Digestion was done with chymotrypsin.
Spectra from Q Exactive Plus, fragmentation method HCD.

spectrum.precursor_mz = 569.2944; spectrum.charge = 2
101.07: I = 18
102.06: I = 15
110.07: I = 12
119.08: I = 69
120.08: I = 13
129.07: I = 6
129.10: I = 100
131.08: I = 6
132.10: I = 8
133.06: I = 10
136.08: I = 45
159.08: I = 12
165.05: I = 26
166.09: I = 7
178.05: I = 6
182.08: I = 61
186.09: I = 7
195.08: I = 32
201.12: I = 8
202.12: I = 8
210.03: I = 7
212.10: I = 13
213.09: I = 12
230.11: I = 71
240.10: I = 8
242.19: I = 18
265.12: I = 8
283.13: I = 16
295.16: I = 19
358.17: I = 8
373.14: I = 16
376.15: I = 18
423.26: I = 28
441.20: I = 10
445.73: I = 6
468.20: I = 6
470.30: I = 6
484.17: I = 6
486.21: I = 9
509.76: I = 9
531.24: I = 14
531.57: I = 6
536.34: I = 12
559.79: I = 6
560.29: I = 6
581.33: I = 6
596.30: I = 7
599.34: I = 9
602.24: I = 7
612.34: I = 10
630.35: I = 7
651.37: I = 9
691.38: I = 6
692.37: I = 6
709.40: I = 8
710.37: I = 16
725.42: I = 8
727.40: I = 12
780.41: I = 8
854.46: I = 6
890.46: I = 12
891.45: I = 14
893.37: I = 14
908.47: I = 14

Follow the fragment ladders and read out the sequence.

The precursor has m/z 569.2944 and charge 2+, which gives a neutral mass of 1136.574 Da.

y ions, from the C-terminus, starting at water plus a proton (19.018):
y1 182.08: +163.06 = Y
y2 295.16: +113.08 = L/I
y3 423.26: +128.10 = K
y4 536.34: +113.08 = L/I
y5 651.37: +115.03 = D
y6 780.41: +129.04 = E
y7 908.47: +128.06 = Q
What remains between the final y ion and the whole peptide (MH+)? 229.11 = a gap that could be Q + T

b series (read from the N-terminus; start 1.007, a proton):
b2 230.11: +229.10 = a gap that could be Q + T
b3 358.17: +128.06 = Q
b5 602.24: +244.07 = a gap that could be D + E, or M(+15.99) + P

The steps fix <gap 229.10>QEDLKLY, where a mass stands for residues that they leave open. Each L may be isoleucine.

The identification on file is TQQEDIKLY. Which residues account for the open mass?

TQ accounts for the 229.10 gap (calc. 229.106).
Total: 1136.571 Da calculated, 1136.574 Da from the precursor.

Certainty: almost certain
Peak annotations: [(101.07, "imm Q"), (102.06, "imm E"), (136.08, "imm Y"), (182.08, "y1"), (202.12, "a2"), (212.10, "b2-H2O"), (213.09, "b2-NH3"), (230.11, "b2"), (295.16, "y2"), (358.17, "b3"), (373.14, "int(QED)"), (423.26, "y3"), (445.73, "y7-H2O(2+)"), (470.30, "int(DIKL)"), (509.76, "y8-H2O(2+)"), (536.34, "y4"), (560.29, "precursor-H2O(2+)"), (602.24, "b5"), (651.37, "y5"), (780.41, "y6"), (890.46, "y7-H2O"), (891.45, "y7-NH3"), (908.47, "y7")]